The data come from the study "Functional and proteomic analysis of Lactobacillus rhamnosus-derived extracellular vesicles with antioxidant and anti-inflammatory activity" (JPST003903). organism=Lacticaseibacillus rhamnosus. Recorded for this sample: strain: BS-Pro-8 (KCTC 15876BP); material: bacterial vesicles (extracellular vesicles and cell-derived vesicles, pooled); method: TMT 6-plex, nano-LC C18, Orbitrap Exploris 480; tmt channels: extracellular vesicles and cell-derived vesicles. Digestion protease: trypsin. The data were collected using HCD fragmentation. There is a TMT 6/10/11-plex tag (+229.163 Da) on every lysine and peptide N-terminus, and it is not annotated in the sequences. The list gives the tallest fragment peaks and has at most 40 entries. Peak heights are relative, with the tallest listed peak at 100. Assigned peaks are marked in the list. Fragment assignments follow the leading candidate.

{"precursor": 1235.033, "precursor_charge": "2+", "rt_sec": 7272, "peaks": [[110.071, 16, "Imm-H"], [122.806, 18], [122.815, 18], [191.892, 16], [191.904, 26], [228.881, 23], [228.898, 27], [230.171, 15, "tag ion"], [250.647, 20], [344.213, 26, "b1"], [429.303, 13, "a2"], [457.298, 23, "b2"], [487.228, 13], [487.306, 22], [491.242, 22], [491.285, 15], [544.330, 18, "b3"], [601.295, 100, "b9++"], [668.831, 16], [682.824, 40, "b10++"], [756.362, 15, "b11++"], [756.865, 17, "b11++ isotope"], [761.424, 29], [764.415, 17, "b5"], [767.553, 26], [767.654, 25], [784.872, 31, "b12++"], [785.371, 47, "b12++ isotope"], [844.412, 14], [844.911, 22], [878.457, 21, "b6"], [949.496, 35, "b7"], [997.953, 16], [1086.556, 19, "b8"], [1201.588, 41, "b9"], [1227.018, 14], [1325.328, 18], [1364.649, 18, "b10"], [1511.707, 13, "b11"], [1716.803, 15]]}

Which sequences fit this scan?
NISYGNAHDYFGFYDNNND
How sure: 0.99
Could also be: -

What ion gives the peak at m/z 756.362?
Assignment for m/z 756.362: b11++, i.e. the first 11 residues (NISYGNAHDYF), charge 2+.